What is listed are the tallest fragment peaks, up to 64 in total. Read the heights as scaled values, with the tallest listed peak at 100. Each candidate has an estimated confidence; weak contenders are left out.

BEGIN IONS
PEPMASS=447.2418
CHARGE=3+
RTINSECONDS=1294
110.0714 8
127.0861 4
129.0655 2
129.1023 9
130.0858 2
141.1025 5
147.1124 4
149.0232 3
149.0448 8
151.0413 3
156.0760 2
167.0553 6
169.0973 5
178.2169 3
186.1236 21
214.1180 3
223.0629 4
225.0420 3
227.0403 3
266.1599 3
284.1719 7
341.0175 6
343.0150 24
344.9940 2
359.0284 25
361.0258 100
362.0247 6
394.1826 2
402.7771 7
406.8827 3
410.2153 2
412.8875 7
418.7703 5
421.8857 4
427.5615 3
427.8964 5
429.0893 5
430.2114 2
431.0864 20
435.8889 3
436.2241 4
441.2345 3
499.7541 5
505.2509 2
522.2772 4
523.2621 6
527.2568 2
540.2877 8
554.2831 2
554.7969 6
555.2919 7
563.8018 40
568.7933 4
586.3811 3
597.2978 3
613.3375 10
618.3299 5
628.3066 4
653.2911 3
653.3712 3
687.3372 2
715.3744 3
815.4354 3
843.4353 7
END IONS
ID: NVSRETLQQHK
Chance of being right: 99%
Other possibilities: none found
Modifications: none
Elemental formula: C55H94N20O19
Monoisotopic mass: 1338.7004 Da
Matched intensity: 32%
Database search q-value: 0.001
From protein: Endoplasmin (HSP90B1, P14625)
Residues: 445-455
Order not fixed by the main ion series: S3-T6
Peak identities:
imm. H 110.0714
y1-H2O 129.1023
y1-NH3 130.0858
y1 147.1124
a2 186.1236
b2 214.1180
y2-H2O 266.1599
y2 284.1719
int QQH 394.1826
prec-H2O+++ 441.2345
y4-H2O 522.2772
y4-NH3 523.2621
y4 540.2877
y9-H2O++ 554.7969
y9-NH3++ 555.2919
y9++ 563.8018
b10++ 597.2978
y10++ 613.3375
y5 653.3712
b6 687.3372

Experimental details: Species of origin: Homo sapiens. Sample conditions: extract: HLA-I bound peptides (immunoprecipitation). There was no protease digestion in this experiment. Instrument: Orbitrap Fusion Lumos (fragmentation by HCD).